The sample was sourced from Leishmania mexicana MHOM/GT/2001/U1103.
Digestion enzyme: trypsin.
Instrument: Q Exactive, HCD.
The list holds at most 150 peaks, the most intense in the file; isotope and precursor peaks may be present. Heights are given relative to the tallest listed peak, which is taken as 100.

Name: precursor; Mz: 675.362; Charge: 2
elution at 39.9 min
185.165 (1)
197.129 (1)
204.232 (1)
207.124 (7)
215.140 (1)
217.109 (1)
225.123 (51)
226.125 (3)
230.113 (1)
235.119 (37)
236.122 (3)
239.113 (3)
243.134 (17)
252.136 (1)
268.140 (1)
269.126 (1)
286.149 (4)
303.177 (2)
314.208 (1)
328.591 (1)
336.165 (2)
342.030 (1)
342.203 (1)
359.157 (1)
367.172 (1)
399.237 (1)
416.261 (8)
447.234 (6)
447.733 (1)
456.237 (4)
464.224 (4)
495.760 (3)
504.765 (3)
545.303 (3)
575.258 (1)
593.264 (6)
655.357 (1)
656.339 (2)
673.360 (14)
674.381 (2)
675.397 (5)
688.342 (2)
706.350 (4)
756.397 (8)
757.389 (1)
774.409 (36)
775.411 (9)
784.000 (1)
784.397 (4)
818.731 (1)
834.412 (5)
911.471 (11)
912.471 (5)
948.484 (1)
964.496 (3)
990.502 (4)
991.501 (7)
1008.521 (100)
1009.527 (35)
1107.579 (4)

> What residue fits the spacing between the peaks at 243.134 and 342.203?
Gap: 99.069 | Match: valine (V) | Residue mass: 99.068

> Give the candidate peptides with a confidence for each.
[Acetyl]-SLVPHTQELQR
Probability: 0.99

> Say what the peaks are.
int(VP) at 197.129, int(PH-CO) at 207.124, a2 at 215.140, b2-H2O at 225.123, b2-H2O+i at 226.125, int(TQ) at 230.113, int(PH) at 235.119, int(PH)+i at 236.122, int(HT) at 239.113, b2 at 243.134, y2-NH3 at 286.149, y2 at 303.177, a3 at 314.208, int(PHT) at 336.165, b3 at 342.203, int(TQE) at 359.157, int(HTQ) at 367.172, y3-NH3 at 399.237, y3 at 416.261, y7-H2O^2 at 447.234, y7-H2O^2+i at 447.733, y7^2 at 456.237, int(PHTQ) at 464.224, y8-H2O^2 at 495.760, y8^2 at 504.765, y4 at 545.303, int(PHTQE) at 593.264, y5-H2O at 655.357, y5-NH3 at 656.339, y5 at 673.360, int(PHTQEL) at 706.350, y6-H2O at 756.397, y6-NH3 at 757.389, y6 at 774.409, y6+i at 775.411, y7 at 911.471, y7+i at 912.471, y8-H2O at 990.502, y8-NH3 at 991.501, y8 at 1008.521, y8+i at 1009.527, y9 at 1107.579

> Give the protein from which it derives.
Uncharacterized protein (LMXM_32_2460, E9B485), residues 2 to 12.